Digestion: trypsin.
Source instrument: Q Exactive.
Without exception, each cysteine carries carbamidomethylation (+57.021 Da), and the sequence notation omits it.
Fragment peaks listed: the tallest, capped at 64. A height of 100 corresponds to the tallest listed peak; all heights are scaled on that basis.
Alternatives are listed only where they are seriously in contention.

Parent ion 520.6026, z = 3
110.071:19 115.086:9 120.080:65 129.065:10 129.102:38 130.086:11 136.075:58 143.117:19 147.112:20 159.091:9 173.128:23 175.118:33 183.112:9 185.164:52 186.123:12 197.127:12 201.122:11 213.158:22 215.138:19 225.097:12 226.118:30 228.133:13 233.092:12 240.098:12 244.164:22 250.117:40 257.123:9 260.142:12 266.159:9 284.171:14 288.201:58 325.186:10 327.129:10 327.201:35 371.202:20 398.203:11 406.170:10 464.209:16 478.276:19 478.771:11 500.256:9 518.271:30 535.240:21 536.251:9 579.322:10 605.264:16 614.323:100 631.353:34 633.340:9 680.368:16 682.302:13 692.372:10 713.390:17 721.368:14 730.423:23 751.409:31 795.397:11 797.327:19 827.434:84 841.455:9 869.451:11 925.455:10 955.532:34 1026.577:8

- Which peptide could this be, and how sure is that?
  NYQQAPQVLFSHK (prob. 99%)

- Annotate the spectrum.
  110.071 → immonium H
120.080 → immonium F
129.102 → y1-H2O
130.086 → y1-NH3
136.075 → immonium Y
147.112 → y1
185.164 → internal VL-CO
213.158 → internal VL
225.097 → internal SH
226.118 → internal PQ
228.133 → internal QV
250.117 → a2
257.123 → internal QQ
266.159 → y2-H2O
284.171 → y2
325.186 → internal PQV
371.202 → y3
406.170 → b3
500.256 → y4-H2O
518.271 → y4
605.264 → b5
614.323 → y5-NH3
631.353 → y5
713.390 → y6-NH3
730.423 → y6
841.455 → y7-NH3
955.532 → y8
1026.577 → y9

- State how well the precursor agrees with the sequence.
  The calculated m/z comes out at 520.6037, for an error of -2.1 ppm.

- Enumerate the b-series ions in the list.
  b3 and b5.

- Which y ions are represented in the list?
  y1, y2, y3, y4, y5, y6, y8 and y9.

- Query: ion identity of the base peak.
  m/z 614.323 corresponds to y5-NH3, i.e. the last 5 residues (LFSHK), charge 1+ after loss of ammonia.